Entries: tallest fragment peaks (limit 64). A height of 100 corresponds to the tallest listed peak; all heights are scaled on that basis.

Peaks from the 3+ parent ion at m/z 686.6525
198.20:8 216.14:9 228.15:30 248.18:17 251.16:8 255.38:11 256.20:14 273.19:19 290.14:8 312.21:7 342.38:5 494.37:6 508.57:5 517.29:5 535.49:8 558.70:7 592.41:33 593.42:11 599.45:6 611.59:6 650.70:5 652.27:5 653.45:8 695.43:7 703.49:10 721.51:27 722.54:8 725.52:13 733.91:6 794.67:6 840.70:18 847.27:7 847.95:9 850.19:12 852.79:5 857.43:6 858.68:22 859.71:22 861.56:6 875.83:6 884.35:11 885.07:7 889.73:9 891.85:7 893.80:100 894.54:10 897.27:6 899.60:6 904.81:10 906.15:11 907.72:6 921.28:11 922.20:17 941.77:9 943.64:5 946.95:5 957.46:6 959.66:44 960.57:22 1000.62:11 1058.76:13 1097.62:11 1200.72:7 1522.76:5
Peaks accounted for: 248.18 is y2, 255.38 is b2-H2O, 256.20 is b2-NH3, 273.19 is b2, 342.38 is b3-H2O, 517.29 is y5-H2O, 535.49 is y5, 592.41 is y6, 703.49 is y7-H2O, 721.51 is y7, 722.54 is y7 M+1, 733.91 is b12^2, 850.19 is y15^2, 858.68 is y8, 893.80 is y16^2, 897.27 is b16-H2O^2, 906.15 is b16^2, 957.46 is y17^2, 959.66 is y9, 960.57 is y9 M+1, 1000.62 is b8, 1058.76 is y10, 1200.72 is b10
Top candidate: [Carbamidomethyl]-SKSSYTC[Carbamidomethyl]EVTHEGSTVTK
ID confidence: 65%
Close rivals: SK[Carbamidomethyl]SSYTC[Carbamidomethyl]EVTHEGSTVTK, 20%
The fragments leave the site open.
Measured neutral mass: 2056.936 Da

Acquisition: Sample: Ovis aries. Conditions of this sample: strain: Ile-de-France; material: granulosa cells from preovulatory follicles; fraction: gel band 3. Protease: trypsin. Instrument = LTQ Orbitrap Velos. Expect fragment mass errors of up to 0.5 m/z.